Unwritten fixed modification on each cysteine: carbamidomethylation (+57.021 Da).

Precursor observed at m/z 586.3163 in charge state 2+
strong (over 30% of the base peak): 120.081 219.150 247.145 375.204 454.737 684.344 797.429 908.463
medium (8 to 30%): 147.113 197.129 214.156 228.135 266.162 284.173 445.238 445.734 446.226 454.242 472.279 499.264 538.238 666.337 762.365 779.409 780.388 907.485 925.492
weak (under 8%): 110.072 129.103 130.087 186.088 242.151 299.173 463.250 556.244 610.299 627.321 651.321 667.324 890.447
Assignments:
* 110.072 = imm. H
* 120.081 = imm. F
* 129.103 = y1-18
* 130.087 = y1-17
* 147.113 = y1
* 186.088 = int GQ
* 214.156 = int QL-28
* 219.150 = a2
* 228.135 = int VQ
* 242.151 = int QL
* 247.145 = b2
* 266.162 = y2-18
* 284.173 = y2
* 299.173 = int QLG
* 375.204 = b3
* 454.242 = y8-18^2
* 454.737 = y8-17^2
* 463.250 = y8^2
* 499.264 = y4
* 610.299 = y5-17
* 627.321 = y5
* 666.337 = y6-18
* 667.324 = y6-17
* 684.344 = y6
* 797.429 = y7
* 907.485 = y8-18
* 908.463 = y8-17
* 925.492 = y8
Putative peptide: FVQLGQSQHK (prob. 99%)
Precursor mass error: +3.0 ppm
Backbone bonds with an ion: 7 of 9
Protein: Polyphosphoinositide phosphatase (FIG4, Q92562)
Organism: Homo sapiens
Residues whose order the peaks leave open: F1-V2, S7-Q8

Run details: Sample organism: Homo sapiens. The digest was prepared with trypsin. Spectra were acquired by HCD fragmentation.